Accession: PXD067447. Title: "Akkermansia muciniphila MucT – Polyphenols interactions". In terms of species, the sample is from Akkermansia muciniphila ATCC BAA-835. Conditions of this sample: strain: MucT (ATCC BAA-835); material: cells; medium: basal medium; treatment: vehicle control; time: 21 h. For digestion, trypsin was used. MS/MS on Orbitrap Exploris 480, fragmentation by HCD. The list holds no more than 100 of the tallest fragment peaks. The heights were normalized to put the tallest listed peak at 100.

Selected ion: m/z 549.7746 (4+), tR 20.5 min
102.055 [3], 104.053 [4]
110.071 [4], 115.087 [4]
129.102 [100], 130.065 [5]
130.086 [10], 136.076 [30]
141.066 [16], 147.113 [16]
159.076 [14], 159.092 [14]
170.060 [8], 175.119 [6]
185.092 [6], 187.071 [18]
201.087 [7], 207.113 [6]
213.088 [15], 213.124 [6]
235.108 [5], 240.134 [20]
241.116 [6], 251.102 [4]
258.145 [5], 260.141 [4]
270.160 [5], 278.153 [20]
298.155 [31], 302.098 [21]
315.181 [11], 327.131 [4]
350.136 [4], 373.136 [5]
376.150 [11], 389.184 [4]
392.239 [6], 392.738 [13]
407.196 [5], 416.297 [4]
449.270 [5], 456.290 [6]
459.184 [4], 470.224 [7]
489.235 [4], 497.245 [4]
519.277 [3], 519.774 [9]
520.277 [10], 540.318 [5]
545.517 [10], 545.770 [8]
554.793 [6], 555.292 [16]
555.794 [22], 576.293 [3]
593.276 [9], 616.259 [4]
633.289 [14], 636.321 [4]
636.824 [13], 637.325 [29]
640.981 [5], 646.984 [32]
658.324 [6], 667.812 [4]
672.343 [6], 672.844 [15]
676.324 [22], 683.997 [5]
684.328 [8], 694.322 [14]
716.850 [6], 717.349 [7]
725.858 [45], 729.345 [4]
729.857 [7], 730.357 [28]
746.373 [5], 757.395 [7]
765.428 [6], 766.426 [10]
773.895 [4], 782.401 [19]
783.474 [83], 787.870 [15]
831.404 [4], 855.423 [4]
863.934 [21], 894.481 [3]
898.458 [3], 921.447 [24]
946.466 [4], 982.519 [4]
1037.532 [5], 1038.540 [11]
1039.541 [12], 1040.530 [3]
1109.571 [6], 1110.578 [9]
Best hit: KEPDYLVSRDNGKTWEMK - 99%
Modified residues: none; Formula: C96H150N26O31S; Monoisotopic mass: 2195.0681 Da; Intensity explained: 47%; Bonds covered: 12 of 17; Source protein: exo-alpha-sialidase (Amuc_1547, B2ULI1); Protein's organism: Akkermansia muciniphila; Neutral mass: 2195.069 Da; Order not shown by the fragments: K1-E2, S8-D10, N11-K13
Fragment ions: 102.06 -> Imm-E; 104.05 -> Imm-M; 129.10 -> y1-H2O; 130.09 -> y1-NH3; 136.08 -> Imm-Y; 147.11 -> y1; 159.09 -> Imm-W; 240.13 -> b2-H2O; 241.12 -> b2-NH3; 258.15 -> b2; 260.14 -> y2-H2O; 278.15 -> y2; 376.15 -> int PDY; 389.18 -> y3-H2O; 407.20 -> y3; 456.29 -> int LVSR; 470.22 -> b4; 489.24 -> int PDYL; 497.25 -> y8 2+; 545.52 -> prec-NH3 4+; 545.77 -> prec-NH3 4+ M+1; 576.29 -> y14 3+; 593.28 -> y4; 616.26 -> b5-NH3; 633.29 -> b5; 646.98 -> y16 3+; 667.81 -> y11-NH3 2+; 676.32 -> y11 2+; 684.00 -> b17 3+; 684.33 -> b17 3+ M+1; 694.32 -> y5; 716.85 -> y12-H2O 2+; 717.35 -> y12-NH3 2+; 725.86 -> y12 2+; 729.35 -> b6-NH3; 746.37 -> b6; 773.90 -> y13-NH3 2+; 782.40 -> y13 2+; 855.42 -> y14-NH3 2+; 863.93 -> y14 2+; 921.45 -> y15 2+
Likely interfering peptide: ADDAYAGSQSFDRLK (3+, m/z 548.59): 187.07 -> b2; 302.10 -> b3; 373.14 -> b4; 416.30 -> y3; 765.43 -> y6; 1037.53 -> y9